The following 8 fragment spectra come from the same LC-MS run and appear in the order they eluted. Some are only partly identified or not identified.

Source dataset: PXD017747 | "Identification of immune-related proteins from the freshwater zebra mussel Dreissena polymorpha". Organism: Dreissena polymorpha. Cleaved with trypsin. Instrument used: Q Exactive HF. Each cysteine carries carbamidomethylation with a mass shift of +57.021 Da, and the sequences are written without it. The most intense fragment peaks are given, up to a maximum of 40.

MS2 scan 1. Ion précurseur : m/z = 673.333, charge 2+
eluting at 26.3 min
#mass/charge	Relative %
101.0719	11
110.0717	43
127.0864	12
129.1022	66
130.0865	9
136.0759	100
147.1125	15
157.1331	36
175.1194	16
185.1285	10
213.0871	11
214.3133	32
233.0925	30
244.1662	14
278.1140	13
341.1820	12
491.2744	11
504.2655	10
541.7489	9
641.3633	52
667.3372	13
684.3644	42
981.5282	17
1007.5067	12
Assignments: none
Match: no peptide assigned
Precursor neutral mass: 1344.651 Da

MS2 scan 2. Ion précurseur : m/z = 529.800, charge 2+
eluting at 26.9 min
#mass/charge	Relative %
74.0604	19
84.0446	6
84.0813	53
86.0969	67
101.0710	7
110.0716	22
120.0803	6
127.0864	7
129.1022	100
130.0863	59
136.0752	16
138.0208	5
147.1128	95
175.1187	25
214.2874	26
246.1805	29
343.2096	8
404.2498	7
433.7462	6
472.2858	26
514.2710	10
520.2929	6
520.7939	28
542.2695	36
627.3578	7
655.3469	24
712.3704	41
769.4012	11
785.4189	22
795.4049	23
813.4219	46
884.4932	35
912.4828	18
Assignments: 129.1022 = y1-H2O, 147.1128 = y1, 86.0969 = imm(L/I), 130.0863 = y1-NH3, 84.0813 = imm(K-NH3), 813.4219 = b8, 712.3704 = b7, 542.2695 = b5, 884.4932 = a9, 246.1805 = y2, 520.7939 = p-H2O++, 472.2858 = y9++, 655.3469 = b6, 795.4049 = b8-H2O, 785.4189 = a8, 74.0604 = imm(T), 912.4828 = b9, 514.2710 = a5, 404.2498 = y4, 627.3578 = a6
Match: DRGNVLGTVK (confidence 90%)
PTMs: none
Matched intensity: 83%
From protein: DH domain-containing protein (DPMN_124233, A0A9D4JS03)
Position in protein: 603-612
Precursor neutral mass: 1057.585 Da

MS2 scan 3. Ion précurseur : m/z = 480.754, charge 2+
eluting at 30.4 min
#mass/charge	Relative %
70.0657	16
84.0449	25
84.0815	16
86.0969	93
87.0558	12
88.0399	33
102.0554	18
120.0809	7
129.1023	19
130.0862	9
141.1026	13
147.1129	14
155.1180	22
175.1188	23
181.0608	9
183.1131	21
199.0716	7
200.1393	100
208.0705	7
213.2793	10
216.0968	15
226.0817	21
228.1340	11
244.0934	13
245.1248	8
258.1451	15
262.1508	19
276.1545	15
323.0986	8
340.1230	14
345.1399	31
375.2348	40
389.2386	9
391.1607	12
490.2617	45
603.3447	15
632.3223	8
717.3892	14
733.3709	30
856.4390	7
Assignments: 200.1393 = a2, 86.0969 = imm(L/I), 345.1399 = internal-TNE, 733.3709 = y6, 84.0449 = imm(E-H2O), 129.1023 = y1-H2O, 102.0554 = imm(E), 84.0815 = imm(K-NH3), 276.1545 = y2, 258.1451 = y2-H2O, 147.1129 = y1, 87.0558 = a1, 228.1340 = b2, 130.0862 = y1-NH3, 389.2386 = y3, 632.3223 = y5
Match: NITNEIEK (confidence 90%)
PTMs: none
Matched intensity: 51%
From protein: Transglutaminase-like domain-containing protein (DPMN_165243, A0A9D4EVQ6)
Position in protein: 674-681
Precursor neutral mass: 959.493 Da

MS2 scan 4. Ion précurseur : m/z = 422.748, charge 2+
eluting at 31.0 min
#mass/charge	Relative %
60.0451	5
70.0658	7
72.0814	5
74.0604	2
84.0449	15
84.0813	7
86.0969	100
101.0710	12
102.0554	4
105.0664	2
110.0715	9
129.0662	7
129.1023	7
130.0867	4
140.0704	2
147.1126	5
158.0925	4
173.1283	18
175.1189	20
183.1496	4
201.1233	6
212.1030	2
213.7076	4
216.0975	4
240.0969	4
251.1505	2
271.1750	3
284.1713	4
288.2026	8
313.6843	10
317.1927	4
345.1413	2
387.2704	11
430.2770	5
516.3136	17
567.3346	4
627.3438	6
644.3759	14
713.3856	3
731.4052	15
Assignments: 86.0969 = imm(L/I), 175.1189 = y1, 173.1283 = a2, 516.3136 = y4, 84.0449 = imm(E-H2O), 731.4052 = y6, 644.3759 = y5, 101.0710 = imm(Q), 387.2704 = y3, 313.6843 = y5-H2O++, 288.2026 = y2, 201.1233 = b2, 627.3438 = y5-NH3, 72.0814 = imm(V), 60.0451 = imm(S), 102.0554 = imm(E), 216.0975 = internal-SQ, 158.0925 = y1-NH3, 271.1750 = y2-NH3, 345.1413 = internal-SQE
Match: LSQEVLR (confidence 98%)
PTMs: none
Matched intensity: 77%
Precursor neutral mass: 843.481 Da

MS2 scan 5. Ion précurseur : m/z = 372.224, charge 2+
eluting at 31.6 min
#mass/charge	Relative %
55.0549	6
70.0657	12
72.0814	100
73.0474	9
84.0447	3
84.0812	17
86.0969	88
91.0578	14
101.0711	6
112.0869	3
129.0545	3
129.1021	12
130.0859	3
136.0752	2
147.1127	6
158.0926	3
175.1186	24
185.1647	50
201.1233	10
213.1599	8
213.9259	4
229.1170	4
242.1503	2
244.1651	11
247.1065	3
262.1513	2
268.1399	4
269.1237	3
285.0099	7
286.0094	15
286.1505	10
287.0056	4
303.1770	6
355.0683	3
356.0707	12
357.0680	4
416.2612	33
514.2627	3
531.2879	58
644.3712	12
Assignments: 72.0814 = imm(V), 86.0969 = imm(L/I), 531.2879 = y5, 185.1647 = a2, 416.2612 = y4, 175.1186 = y1, 286.1505 = y3-NH3, 201.1233 = internal-DL-CO, 213.1599 = b2, 303.1770 = y3, 229.1170 = internal-DL, 514.2627 = y5-NH3, 158.0926 = y1-NH3, 112.0869 = imm(R-NH3), 242.1503 = internal-LGA
Match: IVDLGAR (confidence 35%); or LVDLGAR (confidence 35%)
These differ only by I and L, which have the same mass.
Precursor neutral mass: 742.433 Da

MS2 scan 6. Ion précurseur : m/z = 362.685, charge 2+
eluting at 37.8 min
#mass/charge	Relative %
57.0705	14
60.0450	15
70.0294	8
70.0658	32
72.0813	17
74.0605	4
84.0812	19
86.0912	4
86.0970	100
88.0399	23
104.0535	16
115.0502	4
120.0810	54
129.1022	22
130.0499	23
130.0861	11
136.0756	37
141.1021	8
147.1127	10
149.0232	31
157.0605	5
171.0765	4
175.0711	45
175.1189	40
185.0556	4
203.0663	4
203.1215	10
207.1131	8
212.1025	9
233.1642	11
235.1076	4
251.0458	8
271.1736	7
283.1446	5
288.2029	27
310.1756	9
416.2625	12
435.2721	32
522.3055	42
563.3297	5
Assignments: none
Match: no confident match
Precursor neutral mass: 723.355 Da

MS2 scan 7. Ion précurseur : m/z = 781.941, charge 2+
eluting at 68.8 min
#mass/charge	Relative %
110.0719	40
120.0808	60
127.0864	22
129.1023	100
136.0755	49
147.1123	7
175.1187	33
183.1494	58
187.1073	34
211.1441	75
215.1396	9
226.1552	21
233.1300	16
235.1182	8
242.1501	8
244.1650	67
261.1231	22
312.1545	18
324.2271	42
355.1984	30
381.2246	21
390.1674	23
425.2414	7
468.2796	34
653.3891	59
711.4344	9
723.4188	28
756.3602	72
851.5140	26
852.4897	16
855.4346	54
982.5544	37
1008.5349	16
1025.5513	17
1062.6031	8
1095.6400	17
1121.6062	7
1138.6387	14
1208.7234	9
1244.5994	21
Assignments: none
Match: no confident match
Precursor neutral mass: 1561.867 Da

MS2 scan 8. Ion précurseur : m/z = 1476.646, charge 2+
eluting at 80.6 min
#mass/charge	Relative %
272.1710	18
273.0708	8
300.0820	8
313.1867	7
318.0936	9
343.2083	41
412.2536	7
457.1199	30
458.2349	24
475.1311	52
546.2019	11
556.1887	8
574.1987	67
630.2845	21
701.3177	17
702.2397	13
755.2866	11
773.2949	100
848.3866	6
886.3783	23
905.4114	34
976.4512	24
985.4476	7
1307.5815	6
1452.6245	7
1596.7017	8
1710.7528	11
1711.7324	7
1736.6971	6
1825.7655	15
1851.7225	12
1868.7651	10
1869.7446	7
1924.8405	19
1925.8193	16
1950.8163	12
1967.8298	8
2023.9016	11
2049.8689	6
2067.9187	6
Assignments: none
Match: unidentified
Precursor neutral mass: 2951.277 Da